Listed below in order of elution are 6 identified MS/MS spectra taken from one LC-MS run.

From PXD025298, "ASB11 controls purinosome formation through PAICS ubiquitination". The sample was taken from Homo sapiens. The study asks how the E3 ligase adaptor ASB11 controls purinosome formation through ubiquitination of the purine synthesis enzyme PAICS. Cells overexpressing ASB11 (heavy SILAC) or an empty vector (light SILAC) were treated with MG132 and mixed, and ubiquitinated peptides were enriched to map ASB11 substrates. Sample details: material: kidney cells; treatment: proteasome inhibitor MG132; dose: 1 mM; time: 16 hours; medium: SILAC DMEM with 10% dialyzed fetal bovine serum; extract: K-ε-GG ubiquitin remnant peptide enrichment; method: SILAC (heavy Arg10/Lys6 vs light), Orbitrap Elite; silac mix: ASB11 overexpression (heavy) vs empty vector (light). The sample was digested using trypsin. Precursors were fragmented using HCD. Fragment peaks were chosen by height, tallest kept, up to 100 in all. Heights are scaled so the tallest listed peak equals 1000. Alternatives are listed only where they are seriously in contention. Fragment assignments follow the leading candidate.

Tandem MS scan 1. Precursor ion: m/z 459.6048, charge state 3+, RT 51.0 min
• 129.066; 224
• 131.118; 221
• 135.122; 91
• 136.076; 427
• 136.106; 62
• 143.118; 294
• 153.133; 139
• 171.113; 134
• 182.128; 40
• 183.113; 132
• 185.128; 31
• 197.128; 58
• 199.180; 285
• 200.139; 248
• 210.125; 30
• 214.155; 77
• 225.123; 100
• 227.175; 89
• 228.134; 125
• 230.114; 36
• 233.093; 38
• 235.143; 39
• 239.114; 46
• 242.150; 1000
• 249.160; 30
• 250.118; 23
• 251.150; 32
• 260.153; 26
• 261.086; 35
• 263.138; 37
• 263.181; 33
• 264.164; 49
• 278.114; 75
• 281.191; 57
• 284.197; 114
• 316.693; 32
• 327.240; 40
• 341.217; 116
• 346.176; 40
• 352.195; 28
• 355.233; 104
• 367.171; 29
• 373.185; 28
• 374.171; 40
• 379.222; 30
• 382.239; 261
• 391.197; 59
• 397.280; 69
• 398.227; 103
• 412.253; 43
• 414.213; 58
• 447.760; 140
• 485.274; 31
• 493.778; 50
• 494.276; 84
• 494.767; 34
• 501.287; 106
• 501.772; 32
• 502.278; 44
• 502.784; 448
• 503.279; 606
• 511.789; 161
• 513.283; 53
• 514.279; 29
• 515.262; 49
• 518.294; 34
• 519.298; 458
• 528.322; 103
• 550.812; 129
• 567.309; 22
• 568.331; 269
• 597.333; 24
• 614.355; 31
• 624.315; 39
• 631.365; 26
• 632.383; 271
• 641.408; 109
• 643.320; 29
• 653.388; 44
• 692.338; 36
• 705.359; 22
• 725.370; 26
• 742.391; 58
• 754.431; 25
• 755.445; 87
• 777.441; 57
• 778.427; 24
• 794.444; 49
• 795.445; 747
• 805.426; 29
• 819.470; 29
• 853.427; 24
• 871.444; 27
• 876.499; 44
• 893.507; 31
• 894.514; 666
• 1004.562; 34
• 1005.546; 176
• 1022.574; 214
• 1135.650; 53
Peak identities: 153.133 -> y1, 281.191 -> y2, 382.239 -> y3, 519.298 -> y4, 260.153 -> y4++, 632.383 -> y5, 316.693 -> y5++, 795.445 -> y6, 398.227 -> y6++, 894.514 -> y7, 447.760 -> y7++, 1022.574 -> y8, 511.789 -> y8++, 1135.650 -> y9, 568.331 -> y9++, 379.222 -> y9+++, 653.388 -> y11++, 129.066 -> b2, 242.150 -> b3, 355.233 -> b4, 135.122 -> y1-H2O, 136.106 -> y1-NH3, 263.181 -> y2-H2O, 264.164 -> y2-NH3, 501.287 -> y4-H2O, 251.150 -> y4-H2O++, 777.441 -> y6-H2O, 876.499 -> y7-H2O, 1004.562 -> y8-H2O, 1005.546 -> y8-NH3, 502.784 -> y8-H2O++, 503.279 -> y8-NH3++, 214.155 -> a3, 327.240 -> a4, 143.118 -> internal GL-CO, 171.113 -> internal GL, 199.180 -> internal LL-CO, 200.139 -> internal QV-CO, 227.175 -> internal LL, 228.134 -> internal QV, 230.114 -> internal TQ, 235.143 -> internal VY-CO, 239.114 -> internal HT, 263.138 -> internal VY, 284.197 -> internal GLL, 341.217 -> internal LQV, 352.195 -> internal IHT, 367.171 -> internal HTQ, 391.197 -> internal QVY, 412.253 -> internal GLLQ, 414.213 -> internal YIH, 513.283 -> internal VYIH, 515.262 -> internal YIHT, 136.076 -> imm(Y), 514.279 -> internal VYIH iso1
Proposed peptides: {"AGLLQVYIHTQK[+6.0201]": "99%"}
Chemical formula: C57[13C]6H103N17O17; Mass error: +0.5 ppm; Matched intensity: 80%; Cleavages seen: 11 of 11; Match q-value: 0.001; Order not shown by the fragments: none

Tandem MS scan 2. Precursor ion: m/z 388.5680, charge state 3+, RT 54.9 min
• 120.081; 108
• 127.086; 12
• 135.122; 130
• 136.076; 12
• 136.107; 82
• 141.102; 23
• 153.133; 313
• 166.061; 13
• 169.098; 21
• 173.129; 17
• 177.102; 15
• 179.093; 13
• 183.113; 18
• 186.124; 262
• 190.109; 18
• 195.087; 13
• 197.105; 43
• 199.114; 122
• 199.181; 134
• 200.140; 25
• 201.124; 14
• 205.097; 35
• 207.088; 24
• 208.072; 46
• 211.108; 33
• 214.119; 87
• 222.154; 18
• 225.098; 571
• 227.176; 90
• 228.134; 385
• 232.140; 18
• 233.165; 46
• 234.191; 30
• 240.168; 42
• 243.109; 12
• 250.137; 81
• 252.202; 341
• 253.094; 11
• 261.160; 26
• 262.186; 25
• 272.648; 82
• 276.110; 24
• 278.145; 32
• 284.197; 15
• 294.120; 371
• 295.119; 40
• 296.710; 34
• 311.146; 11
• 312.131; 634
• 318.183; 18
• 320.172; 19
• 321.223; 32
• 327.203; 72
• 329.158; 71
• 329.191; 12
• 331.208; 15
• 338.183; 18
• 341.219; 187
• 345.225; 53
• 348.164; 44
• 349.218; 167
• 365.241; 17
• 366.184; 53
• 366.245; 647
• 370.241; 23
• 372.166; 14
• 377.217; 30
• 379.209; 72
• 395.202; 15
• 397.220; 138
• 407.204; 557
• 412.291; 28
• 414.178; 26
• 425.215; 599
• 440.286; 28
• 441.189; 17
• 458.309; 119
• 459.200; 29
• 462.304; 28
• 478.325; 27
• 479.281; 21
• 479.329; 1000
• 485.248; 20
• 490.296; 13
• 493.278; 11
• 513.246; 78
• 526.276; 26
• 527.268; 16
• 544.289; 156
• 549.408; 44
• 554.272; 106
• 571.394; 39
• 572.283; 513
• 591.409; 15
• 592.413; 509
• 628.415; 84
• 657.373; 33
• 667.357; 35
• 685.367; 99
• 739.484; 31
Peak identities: 153.133 -> y1, 252.202 -> y2, 366.245 -> y3, 479.329 -> y4, 240.168 -> y4++, 592.413 -> y5, 296.710 -> y5++, 739.484 -> y6, 370.241 -> y6++, 225.098 -> b2, 312.131 -> b3, 425.215 -> b4, 572.283 -> b5, 685.367 -> b6, 135.122 -> y1-H2O, 136.107 -> y1-NH3, 234.191 -> y2-H2O, 349.218 -> y3-NH3, 462.304 -> y4-NH3, 207.088 -> b2-H2O, 294.120 -> b3-H2O, 407.204 -> b4-H2O, 554.272 -> b5-H2O, 667.357 -> b6-H2O, 197.105 -> a2, 397.220 -> a4, 544.289 -> a5, 657.373 -> a6, 173.129 -> internal SI-CO, 183.113 -> internal SI-H2O, 186.124 -> internal NV-CO, 199.181 -> internal LI-CO, 200.140 -> internal IN-CO, 201.124 -> internal SI, 214.119 -> internal NV, 227.176 -> internal LI, 228.134 -> internal IN, 233.165 -> internal IF-CO, 261.160 -> internal IF, 320.172 -> internal HSI-H2O, 327.203 -> internal INV, 338.183 -> internal HSI, 341.219 -> internal LIN, 440.286 -> internal LINV, 485.248 -> internal HSIF, 120.081 -> imm(F), 295.119 -> b3-H2O iso1
Proposed peptides: {"SHSIFLINVK[+6.0201]": "99%"}
Chemical formula: C48[13C]6H88N14O14; Mass error: +1.4 ppm; Matched intensity: 84%; Cleavages seen: 8 of 9; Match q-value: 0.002; Order not shown by the fragments: S1-H2

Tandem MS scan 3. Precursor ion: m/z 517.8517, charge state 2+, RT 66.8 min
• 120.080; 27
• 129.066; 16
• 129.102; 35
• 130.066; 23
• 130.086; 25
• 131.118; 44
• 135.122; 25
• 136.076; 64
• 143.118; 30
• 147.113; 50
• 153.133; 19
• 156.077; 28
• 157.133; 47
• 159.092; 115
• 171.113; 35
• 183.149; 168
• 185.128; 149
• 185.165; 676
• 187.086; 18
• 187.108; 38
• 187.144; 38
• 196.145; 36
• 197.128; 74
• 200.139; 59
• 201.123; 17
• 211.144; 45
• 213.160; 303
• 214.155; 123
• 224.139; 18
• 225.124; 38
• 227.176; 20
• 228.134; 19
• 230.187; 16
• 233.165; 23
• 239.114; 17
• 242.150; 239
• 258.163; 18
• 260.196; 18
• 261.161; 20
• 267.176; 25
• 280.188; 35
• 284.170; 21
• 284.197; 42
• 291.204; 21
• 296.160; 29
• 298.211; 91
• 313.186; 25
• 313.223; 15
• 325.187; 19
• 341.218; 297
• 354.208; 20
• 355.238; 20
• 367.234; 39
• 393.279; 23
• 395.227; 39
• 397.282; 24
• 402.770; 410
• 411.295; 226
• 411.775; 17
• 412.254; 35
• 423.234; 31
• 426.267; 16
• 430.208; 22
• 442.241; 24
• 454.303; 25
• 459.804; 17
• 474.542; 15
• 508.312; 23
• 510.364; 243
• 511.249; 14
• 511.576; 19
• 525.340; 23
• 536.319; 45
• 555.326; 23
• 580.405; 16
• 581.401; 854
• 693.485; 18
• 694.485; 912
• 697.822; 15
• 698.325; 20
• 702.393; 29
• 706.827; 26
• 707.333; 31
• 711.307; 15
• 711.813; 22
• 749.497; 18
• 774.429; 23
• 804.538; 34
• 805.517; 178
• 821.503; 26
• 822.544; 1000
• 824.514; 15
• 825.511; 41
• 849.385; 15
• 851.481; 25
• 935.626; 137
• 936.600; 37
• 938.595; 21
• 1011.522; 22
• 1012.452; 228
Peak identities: 185.128 -> y1, 298.211 -> y2, 411.295 -> y3, 510.364 -> y4, 581.401 -> y5, 291.204 -> y5++, 694.485 -> y6, 822.544 -> y7, 411.775 -> y7++, 935.626 -> y8, 213.160 -> b2, 341.218 -> b3, 454.303 -> b4, 525.340 -> b5, 393.279 -> y3-H2O, 805.517 -> y7-NH3, 459.804 -> y8-NH3++, 508.312 -> b5-NH3, 185.165 -> a2, 313.223 -> a3, 143.118 -> internal AV-CO, 171.113 -> internal AV, 214.155 -> internal LQ-CO, 227.176 -> internal IL, 242.150 -> internal LQ, 284.197 -> internal IAV, 313.186 -> internal QIA, 355.238 -> internal LQI, 397.282 -> internal IAVI, 412.254 -> internal QIAV, 426.267 -> internal LQIA
Proposed peptides: {"VLQIAVILR[+10.0083]": "99%"}
Chemical formula: C42[13C]6H89N9[15N]4O11; Mass error: +0.1 ppm; Matched intensity: 68%; Cleavages seen: 8 of 8; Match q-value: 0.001; Order not shown by the fragments: none

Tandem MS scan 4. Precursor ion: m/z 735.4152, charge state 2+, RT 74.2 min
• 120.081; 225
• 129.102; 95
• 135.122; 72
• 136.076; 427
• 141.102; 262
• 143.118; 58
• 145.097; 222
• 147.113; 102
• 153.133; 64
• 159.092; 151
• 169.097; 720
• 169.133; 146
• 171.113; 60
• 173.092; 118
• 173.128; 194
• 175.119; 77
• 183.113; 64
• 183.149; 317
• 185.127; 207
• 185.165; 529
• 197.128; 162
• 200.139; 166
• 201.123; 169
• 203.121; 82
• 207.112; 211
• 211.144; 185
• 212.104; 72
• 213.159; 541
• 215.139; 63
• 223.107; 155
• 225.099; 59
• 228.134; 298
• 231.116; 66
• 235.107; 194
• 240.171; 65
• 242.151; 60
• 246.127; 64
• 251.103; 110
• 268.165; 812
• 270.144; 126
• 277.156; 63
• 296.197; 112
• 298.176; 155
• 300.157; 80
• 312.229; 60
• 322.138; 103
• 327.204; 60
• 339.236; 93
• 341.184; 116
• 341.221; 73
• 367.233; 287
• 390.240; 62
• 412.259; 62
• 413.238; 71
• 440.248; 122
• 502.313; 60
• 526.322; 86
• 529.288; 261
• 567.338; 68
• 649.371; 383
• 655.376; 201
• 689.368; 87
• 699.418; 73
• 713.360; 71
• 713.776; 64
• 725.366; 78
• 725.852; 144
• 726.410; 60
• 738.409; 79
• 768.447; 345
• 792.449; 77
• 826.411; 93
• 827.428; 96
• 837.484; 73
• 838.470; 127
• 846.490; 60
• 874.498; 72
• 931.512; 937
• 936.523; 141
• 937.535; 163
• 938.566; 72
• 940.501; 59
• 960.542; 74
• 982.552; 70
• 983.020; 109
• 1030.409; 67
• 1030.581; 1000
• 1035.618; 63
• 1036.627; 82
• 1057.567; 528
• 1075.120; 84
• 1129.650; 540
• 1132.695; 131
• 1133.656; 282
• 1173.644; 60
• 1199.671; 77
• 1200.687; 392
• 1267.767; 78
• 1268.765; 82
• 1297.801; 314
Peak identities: 185.127 -> y1, 300.157 -> y2, 413.238 -> y3, 526.322 -> y4, 768.447 -> y6, 931.512 -> y7, 1030.581 -> y8, 1129.650 -> y9, 1200.687 -> y10, 649.371 -> y11++, 173.092 -> b2, 270.144 -> b3, 341.184 -> b4, 440.248 -> b5, 145.097 -> a2, 242.151 -> a3, 412.259 -> a5, 726.410 -> p-H2O++, 268.165 -> internal PAV, 367.233 -> internal PAVV, 136.076 -> imm(Y)
Proposed peptides: {"TAPAVVYIEILDR[+10.0083]": "99%"}
Chemical formula: C61[13C]6H110N12[15N]4O20; Mass error: -0.4 ppm; Matched intensity: 37%; Cleavages seen: 10 of 12; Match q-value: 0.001; Order not shown by the fragments: T1-A2, I8-E9

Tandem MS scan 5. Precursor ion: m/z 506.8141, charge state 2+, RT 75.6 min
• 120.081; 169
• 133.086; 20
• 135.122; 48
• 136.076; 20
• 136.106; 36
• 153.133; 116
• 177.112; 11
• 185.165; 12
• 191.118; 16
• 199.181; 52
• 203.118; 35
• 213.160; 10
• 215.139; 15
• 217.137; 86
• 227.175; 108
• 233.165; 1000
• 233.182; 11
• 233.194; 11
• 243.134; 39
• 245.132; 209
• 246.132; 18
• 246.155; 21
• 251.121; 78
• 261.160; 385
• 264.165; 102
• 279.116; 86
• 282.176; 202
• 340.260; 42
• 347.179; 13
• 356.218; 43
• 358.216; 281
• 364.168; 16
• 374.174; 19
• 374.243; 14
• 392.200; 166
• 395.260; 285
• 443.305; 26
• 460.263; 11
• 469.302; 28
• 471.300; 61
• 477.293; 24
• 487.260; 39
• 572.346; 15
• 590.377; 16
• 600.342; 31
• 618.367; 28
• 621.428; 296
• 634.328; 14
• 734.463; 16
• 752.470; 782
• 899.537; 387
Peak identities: 153.133 -> y1, 282.176 -> y2, 395.260 -> y3, 621.428 -> y5, 752.470 -> y6, 899.537 -> y7, 261.160 -> b2, 392.200 -> b3, 618.367 -> b5, 135.122 -> y1-H2O, 136.106 -> y1-NH3, 264.165 -> y2-H2O, 734.463 -> y6-H2O, 233.165 -> a2, 590.377 -> a5, 199.181 -> internal LL-CO, 215.139 -> internal LE-CO, 217.137 -> internal ML-CO, 227.175 -> internal LL, 243.134 -> internal LE, 245.132 -> internal ML, 251.121 -> internal FM-CO, 279.116 -> internal FM, 340.260 -> internal LLL, 356.218 -> internal LLE, 358.216 -> internal MLL, 469.302 -> internal LLLE, 471.300 -> internal MLLL, 120.081 -> imm(F), 246.132 -> internal ML iso1
Proposed peptides: {"LFMLLLEK[+6.0201]": "99%"}
Chemical formula: C43[13C]6H83N9O11S; Mass error: +0.2 ppm; Matched intensity: 93%; Cleavages seen: 6 of 7; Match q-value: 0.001; Order not shown by the fragments: none

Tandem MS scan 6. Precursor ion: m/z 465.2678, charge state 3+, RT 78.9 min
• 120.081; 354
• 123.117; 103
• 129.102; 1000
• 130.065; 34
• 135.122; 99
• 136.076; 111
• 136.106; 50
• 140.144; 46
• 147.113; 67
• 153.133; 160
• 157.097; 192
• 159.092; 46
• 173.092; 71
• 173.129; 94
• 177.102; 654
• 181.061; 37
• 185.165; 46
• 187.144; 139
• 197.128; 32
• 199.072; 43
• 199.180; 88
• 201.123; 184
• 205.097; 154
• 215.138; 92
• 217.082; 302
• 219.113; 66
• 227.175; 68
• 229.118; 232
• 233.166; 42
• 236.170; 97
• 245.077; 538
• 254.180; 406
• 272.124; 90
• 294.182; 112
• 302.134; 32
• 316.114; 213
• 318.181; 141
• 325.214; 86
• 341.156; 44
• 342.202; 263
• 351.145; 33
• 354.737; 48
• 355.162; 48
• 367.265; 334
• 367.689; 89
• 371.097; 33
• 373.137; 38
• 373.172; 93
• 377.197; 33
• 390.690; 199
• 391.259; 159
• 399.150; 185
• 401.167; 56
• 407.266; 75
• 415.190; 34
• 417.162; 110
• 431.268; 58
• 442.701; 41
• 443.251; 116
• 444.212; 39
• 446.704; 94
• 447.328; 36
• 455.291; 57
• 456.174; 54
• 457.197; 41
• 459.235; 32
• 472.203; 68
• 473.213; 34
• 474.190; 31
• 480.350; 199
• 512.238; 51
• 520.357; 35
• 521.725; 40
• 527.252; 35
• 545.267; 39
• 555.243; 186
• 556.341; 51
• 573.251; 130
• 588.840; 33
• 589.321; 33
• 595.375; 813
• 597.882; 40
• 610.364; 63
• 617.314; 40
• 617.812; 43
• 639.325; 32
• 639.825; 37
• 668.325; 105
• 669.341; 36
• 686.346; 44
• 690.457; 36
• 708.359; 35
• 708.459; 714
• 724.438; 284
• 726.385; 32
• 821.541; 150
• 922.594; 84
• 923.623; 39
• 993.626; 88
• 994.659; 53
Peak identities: 153.133 -> y1, 254.180 -> y2, 367.265 -> y3, 480.350 -> y4, 595.375 -> y5, 708.459 -> y6, 354.737 -> y6++, 821.541 -> y7, 922.594 -> y8, 993.626 -> y9, 157.097 -> b2, 272.124 -> b3, 401.167 -> b4, 472.203 -> b5, 573.251 -> b6, 135.122 -> y1-H2O, 136.106 -> y1-NH3, 236.170 -> y2-H2O, 555.243 -> b6-H2O, 668.325 -> b7-H2O, 129.102 -> a2, 373.172 -> a4, 444.212 -> a5, 173.092 -> internal AT, 187.144 -> internal TI-CO, 197.128 -> internal TI-H2O, 199.180 -> internal II-CO, 201.123 -> internal ID-CO, 215.138 -> internal TI, 217.082 -> internal DE-CO, 227.175 -> internal II, 229.118 -> internal ID, 245.077 -> internal DE, 302.134 -> internal EAT, 316.114 -> internal DEA, 342.202 -> internal IID, 417.162 -> internal DEAT, 443.251 -> internal TIID, 455.291 -> internal IIDI, 473.213 -> b5 iso1
Proposed peptides: {"GVDEATIIDILTK[+6.0201]": "99%"}
Chemical formula: C55[13C]6H106N14O22; Mass error: +0.6 ppm; Matched intensity: 62%; Cleavages seen: 11 of 12; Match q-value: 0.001; Order not shown by the fragments: G1-V2